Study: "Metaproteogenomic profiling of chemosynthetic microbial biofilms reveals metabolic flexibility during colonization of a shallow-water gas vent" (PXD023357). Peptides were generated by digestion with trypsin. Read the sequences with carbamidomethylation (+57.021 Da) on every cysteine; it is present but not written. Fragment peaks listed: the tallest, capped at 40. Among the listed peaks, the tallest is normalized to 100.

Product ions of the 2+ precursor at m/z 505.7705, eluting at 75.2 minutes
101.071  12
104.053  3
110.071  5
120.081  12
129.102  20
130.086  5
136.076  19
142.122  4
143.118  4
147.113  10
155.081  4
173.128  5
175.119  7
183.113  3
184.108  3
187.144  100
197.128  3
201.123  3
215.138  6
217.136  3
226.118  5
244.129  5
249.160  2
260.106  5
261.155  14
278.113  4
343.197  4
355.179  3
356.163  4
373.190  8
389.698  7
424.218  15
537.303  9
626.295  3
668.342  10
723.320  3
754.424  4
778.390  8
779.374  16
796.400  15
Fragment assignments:
| m/z | ion |
|---|---|
| 187.144 | a(2)+ |
| 129.102 | y(1)-H2O+ |
| 136.076 | immonium Y |
| 779.374 | y(6)-NH3+ |
| 796.400 | y(6)+ |
| 424.218 | y(3)+ |
| 261.155 | y(2)+ |
| 101.071 | immonium Q |
| 147.113 | y(1)+ |
| 668.342 | y(5)+ |
| 537.303 | y(4)+ |
| 373.190 | internal IQM |
| 215.138 | b(2)+ |
| 260.106 | internal QM |
| 244.129 | y(2)-NH3+ |
| 130.086 | y(1)-NH3+ |
| 343.197 | b(3)+ |
| 278.113 | internal YN |
| 197.128 | b(2)-H2O+ |
| 104.053 | immonium M |
Possible identities:
* TIQMLYNK	50%
* TLQMLYNK	50%